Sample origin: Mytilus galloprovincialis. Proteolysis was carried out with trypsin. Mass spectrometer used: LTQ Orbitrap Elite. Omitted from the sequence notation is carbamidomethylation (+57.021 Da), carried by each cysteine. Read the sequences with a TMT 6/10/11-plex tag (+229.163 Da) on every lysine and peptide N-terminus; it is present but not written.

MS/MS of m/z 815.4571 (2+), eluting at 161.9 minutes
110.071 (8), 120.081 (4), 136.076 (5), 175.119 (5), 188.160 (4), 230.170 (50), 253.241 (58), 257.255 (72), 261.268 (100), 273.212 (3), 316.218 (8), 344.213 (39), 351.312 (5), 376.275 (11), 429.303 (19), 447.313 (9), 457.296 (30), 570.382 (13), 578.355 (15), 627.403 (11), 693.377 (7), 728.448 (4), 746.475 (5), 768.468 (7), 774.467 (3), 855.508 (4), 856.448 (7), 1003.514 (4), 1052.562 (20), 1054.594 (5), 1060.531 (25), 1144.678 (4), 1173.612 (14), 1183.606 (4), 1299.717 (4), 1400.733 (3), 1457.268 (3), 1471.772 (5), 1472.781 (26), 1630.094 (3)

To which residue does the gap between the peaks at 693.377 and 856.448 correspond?
The peaks are 163.071 apart, matching tyrosine (Y) with residue mass 163.063.

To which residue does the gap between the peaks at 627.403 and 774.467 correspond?
Measured gap 147.064 versus residue mass 147.068: a match to phenylalanine (F).

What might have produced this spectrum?
NIIGFYDMAK [almost certain, 99%]

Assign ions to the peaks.
* 230.170 = whole tag
* 344.213 = b1+
* 457.296 = b2+
* 1060.531 = y7+
* 1052.562 = b7+
* 429.303 = a2+
* 578.355 = y3+
* 1173.612 = y8+
* 570.382 = b3+
* 627.403 = b4+
* 376.275 = y1+
* 447.313 = y2+
* 316.218 = a1+
* 856.448 = y5+
* 693.377 = y4+
* 136.076 = Y immonium
* 746.475 = a5+
* 1003.514 = y6+
* 120.081 = F immonium
* 1183.606 = b8+
* 774.467 = b5+

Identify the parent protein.
H(+)-transporting two-sector ATPase (MGAL_10B024598, A0A8B6EUI4), residues 549 to 558 (not unique: other genes encoding it, 1).